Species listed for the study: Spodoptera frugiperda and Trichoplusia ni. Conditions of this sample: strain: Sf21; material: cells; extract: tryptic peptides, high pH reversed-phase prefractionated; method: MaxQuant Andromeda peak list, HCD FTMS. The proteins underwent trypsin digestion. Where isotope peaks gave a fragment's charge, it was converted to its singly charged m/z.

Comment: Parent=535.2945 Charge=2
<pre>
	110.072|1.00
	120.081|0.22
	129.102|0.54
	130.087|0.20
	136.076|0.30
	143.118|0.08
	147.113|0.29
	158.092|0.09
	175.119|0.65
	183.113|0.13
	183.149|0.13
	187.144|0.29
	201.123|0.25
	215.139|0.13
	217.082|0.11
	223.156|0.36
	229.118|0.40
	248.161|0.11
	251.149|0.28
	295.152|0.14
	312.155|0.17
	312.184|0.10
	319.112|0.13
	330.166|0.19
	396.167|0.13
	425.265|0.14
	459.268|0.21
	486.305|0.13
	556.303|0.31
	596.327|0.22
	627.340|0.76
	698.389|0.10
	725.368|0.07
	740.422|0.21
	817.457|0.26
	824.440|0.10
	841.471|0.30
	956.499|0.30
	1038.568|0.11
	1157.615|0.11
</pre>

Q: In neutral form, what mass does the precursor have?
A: In daltons, 1068.574, from (m/z − 1.00728) × 2.

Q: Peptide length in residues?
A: The peptide has 9 residues.

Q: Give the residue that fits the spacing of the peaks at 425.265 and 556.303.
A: The difference is 131.038, which corresponds to methionine (M), residue mass 131.040.

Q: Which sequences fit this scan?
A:
1) IDTLAMIHR (prob. 0.99)

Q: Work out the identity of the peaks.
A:
y1 175.119
y3 425.265
y4 556.303
y5 627.340
y6 740.422
y7 841.471
y8 956.499
b2 229.118
b3 330.166
y1-NH3 158.092
y2-NH3 295.152
y7-NH3 824.440
b3-H2O 312.155
a2 201.123
TL-CO internal 187.144
TL internal 215.139
DT internal 217.082
IH-CO internal 223.156
IH internal 251.149
immonium H 110.072

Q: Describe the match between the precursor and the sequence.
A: The calculated m/z comes out at 535.2948, for an error of -0.5 ppm.

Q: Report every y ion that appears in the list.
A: y1, y3, y4, y5, y6, y7 and y8.

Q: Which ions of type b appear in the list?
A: b2 and b3.

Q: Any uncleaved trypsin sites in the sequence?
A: Missed cleavages: none.